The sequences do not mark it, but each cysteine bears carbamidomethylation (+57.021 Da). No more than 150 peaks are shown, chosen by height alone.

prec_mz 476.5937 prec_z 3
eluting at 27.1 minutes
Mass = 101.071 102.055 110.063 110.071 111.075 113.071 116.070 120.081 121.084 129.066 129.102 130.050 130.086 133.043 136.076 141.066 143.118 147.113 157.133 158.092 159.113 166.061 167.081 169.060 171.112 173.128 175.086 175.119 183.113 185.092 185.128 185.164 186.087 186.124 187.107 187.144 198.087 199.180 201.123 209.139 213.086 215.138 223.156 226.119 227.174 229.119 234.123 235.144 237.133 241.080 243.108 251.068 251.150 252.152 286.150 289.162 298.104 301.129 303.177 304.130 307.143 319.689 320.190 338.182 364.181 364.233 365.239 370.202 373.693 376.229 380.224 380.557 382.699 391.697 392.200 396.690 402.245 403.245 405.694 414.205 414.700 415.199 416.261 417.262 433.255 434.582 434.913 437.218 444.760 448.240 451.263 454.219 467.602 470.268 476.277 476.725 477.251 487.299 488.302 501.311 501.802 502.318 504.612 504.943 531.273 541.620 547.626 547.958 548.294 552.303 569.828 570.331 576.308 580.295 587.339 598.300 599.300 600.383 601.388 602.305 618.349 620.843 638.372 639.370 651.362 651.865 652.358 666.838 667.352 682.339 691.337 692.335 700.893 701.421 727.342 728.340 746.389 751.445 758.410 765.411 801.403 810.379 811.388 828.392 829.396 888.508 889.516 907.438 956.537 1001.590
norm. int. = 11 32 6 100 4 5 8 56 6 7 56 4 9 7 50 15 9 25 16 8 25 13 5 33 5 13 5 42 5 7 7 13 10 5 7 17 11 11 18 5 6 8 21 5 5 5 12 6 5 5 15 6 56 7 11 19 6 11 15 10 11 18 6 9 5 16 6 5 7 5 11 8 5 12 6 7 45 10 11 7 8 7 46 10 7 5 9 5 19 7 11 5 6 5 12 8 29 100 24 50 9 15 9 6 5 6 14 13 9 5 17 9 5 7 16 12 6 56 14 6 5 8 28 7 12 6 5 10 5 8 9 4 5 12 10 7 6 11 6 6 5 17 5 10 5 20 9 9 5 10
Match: LHLSM[+15.9949]ETLALQR
ID confidence: near certain, 99%
Competing matches: none
Molecular formula: C61H106N18O19S
Mass error: -0.7 ppm
Cleavages seen: 10 of 11
What each peak is: 175.119 -> y1 | 303.177 -> y2 | 416.261 -> y3 | 487.299 -> y4 | 600.383 -> y5 | 701.421 -> y6 | 251.150 -> b2 | 364.233 -> b3 | 451.263 -> b4 | 598.300 -> b5 | 727.342 -> b6 | 828.392 -> b7 | 414.700 -> b7^2 | 158.092 -> y1-NH3 | 286.150 -> y2-NH3 | 470.268 -> y4-NH3 | 433.255 -> b4-H2O | 580.295 -> b5-H2O | 810.379 -> b7-H2O | 405.694 -> b7-H2O^2 | 223.156 -> a2 | 338.182 -> internal HLS | 101.071 -> Q immonium | 102.055 -> E immonium | 110.071 -> H immonium | 111.075 -> H immonium isotope | 252.152 -> b2 isotope | 365.239 -> b3 isotope | 415.199 -> b7^2 isotope | 417.262 -> y3 isotope | 488.302 -> y4 isotope | 599.300 -> b5 isotope | 601.388 -> y5 isotope | 728.340 -> b6 isotope | 811.388 -> b7-H2O isotope | 829.396 -> b7 isotope
Looks chimeric with: EGGQEVYHLHIHVLGGR, 4+, precursor 476.00. Ions: 289.162 -> y3 | 402.245 -> y4 | 501.311 -> y5 | 638.372 -> y6

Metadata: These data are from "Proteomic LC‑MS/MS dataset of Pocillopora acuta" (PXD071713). The origin of the sample is Pocillopora acuta. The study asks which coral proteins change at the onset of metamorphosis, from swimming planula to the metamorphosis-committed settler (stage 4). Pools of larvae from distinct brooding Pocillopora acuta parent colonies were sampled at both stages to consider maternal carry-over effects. Conditions of this sample: material: whole larvae (pool of 10); time: stage 4 settler. Enzyme used for proteolysis: trypsin. The spectra come from Q Exactive HF, and fragmentation was by HCD.